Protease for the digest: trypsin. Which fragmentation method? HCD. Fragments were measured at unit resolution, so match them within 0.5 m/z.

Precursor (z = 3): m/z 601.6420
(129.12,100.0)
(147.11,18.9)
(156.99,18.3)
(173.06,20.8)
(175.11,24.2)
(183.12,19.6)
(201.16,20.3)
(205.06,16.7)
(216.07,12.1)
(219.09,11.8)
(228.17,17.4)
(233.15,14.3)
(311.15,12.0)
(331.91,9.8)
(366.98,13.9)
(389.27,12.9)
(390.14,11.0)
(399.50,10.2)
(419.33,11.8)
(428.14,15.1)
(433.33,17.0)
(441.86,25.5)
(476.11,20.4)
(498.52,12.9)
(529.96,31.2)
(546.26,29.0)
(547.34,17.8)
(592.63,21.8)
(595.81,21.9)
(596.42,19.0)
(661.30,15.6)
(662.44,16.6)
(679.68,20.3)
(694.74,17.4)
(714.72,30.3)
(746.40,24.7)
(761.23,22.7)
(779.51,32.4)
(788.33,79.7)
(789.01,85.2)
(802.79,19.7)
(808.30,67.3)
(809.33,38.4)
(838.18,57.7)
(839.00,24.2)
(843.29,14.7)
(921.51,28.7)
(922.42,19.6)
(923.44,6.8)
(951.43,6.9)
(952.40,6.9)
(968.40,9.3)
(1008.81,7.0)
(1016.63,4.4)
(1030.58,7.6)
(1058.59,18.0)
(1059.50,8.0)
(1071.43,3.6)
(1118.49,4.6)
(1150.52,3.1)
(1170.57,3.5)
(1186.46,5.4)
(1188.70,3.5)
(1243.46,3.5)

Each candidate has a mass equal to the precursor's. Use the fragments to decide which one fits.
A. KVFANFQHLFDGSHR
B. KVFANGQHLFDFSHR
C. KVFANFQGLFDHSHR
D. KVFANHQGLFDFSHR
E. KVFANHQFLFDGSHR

Answer: B (KVFANGQHLFDFSHR).

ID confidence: 99%
Annotation:
m/z 175.11: y1
m/z 228.17: b2
m/z 441.86: b8++
m/z 498.52: b9++
m/z 529.96: y8++
m/z 546.26: y4
m/z 595.81: prec-H2O+++
m/z 661.30: y5
m/z 679.68: y11++
m/z 714.72: y12++
m/z 746.40: b13++
m/z 779.51: y13-H2O++
m/z 788.33: y13++
m/z 808.30: y6
m/z 809.33: y6 isotope
m/z 838.18: y14++
m/z 921.51: y7
m/z 922.42: y7 isotope
m/z 1058.59: y8
m/z 1059.50: y8 isotope
m/z 1186.46: y9
m/z 1243.46: y10